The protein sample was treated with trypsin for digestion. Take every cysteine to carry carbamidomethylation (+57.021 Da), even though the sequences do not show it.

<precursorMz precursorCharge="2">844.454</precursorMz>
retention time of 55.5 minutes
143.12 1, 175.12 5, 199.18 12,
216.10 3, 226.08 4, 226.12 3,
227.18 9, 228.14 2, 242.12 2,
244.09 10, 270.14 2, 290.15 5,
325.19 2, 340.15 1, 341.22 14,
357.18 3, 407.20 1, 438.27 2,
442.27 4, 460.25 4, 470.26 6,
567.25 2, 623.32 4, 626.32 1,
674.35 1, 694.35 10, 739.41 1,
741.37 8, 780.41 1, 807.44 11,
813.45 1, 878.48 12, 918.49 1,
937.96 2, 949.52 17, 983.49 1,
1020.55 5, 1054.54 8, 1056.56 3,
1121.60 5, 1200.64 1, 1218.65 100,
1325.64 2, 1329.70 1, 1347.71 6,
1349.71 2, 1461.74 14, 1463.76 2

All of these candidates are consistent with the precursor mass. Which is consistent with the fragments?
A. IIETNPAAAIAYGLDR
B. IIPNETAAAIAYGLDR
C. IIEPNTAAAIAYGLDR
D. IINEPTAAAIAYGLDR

Select D (IINEPTAAAIAYGLDR).

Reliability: near certain, 99%
Ion assignments: 1218.65 y(12), 949.52 y(9), 341.22 b(3), 1461.74 y(14), 199.18 a(2), 878.48 y(8), 807.44 y(7), 244.09 int(NE), 694.35 y(6), 227.18 b(2), 470.26 b(4), 1347.71 y(13), 1121.60 y(11), 1020.55 y(10), 175.12 y(1), 290.15 y(2), 226.08 int(NE-H2O), 623.32 y(5), 442.27 a(4), 460.25 y(4), 216.10 int(NE-CO), 357.18 int(INE), 228.14 int(IN), 270.14 int(PTA), 1200.64 y(12)-H2O, 1329.70 y(13)-H2O, 674.35 y(13)^2+, 739.41 b(7)